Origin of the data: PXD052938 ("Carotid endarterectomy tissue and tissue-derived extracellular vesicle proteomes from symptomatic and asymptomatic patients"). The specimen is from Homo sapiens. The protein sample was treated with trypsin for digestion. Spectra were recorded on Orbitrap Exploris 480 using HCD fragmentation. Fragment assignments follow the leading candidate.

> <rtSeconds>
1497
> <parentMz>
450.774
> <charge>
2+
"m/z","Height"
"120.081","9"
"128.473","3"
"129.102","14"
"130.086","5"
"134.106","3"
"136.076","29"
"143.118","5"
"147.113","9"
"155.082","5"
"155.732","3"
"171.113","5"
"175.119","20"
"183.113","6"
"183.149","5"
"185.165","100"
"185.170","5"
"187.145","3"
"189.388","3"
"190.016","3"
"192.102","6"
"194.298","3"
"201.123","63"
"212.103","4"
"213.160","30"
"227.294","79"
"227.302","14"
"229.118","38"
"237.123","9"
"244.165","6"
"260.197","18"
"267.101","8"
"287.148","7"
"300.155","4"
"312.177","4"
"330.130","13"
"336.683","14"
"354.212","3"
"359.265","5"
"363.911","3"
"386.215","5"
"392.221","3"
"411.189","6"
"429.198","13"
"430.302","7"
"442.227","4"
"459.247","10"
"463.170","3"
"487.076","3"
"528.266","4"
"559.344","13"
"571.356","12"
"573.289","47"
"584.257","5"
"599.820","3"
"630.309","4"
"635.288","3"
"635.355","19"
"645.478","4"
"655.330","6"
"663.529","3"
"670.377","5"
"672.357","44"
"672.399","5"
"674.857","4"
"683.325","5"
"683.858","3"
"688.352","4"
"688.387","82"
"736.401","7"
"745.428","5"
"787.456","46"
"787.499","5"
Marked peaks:
ion	m/z
y1+ +K	147.113
y2+ +L	260.197
y3+ +V	359.265
y4+ +A	430.302
y5+ +E	559.344
y6+ +E	688.387
y7+ +V	787.456
b2+ +IV	213.160
y1-H2O+	129.102
y1-NH3+	130.086
y6-H2O+	670.377
a2+	185.165
internal-EAV	300.155
internal-EEA	330.130
internal-VEEA	429.198
Leading candidate: IVEEAVLK
Confidence in the match: 0.95
Theoretical neutral mass: 899.5328 Da | Intensity explained: 38% | Bond coverage: 7 of 7 | Neutral mass: 899.533 Da | Order taken from the database: none